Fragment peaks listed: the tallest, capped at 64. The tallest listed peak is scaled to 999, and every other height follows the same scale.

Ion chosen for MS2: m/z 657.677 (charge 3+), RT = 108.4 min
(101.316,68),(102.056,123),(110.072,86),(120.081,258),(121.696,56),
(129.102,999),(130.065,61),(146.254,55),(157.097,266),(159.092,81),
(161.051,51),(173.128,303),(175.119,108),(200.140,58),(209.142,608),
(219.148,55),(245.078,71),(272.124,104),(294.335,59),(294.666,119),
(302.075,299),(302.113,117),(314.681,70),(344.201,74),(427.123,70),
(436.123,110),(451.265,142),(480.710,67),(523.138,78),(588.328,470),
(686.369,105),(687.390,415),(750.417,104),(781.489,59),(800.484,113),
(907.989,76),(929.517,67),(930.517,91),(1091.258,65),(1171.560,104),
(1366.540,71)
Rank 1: GVDEAKAELEEIVHYLR
Conf.: 0.99
Cleavages seen: 10 of 16; Observed mass: 1970.009 Da
Assignments: 175.119 -> y1, 451.265 -> y3, 588.328 -> y4, 294.666 -> y4++, 687.390 -> y5, 344.201 -> y5++, 800.484 -> y6, 929.517 -> y7, 686.369 -> y11++, 750.417 -> y12++, 157.097 -> b2, 272.124 -> b3, 1171.560 -> b11, 129.102 -> a2, 200.140 -> int AK, 245.078 -> int DE, 102.056 -> imm. E, 110.072 -> imm. H

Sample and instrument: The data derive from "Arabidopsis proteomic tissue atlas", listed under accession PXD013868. Material from Arabidopsis thaliana was analysed. Recorded for this sample: strain: Columbia-0; genotype: wild type. The protease here was trypsin. How were the spectra acquired? On Q Exactive HF, using HCD.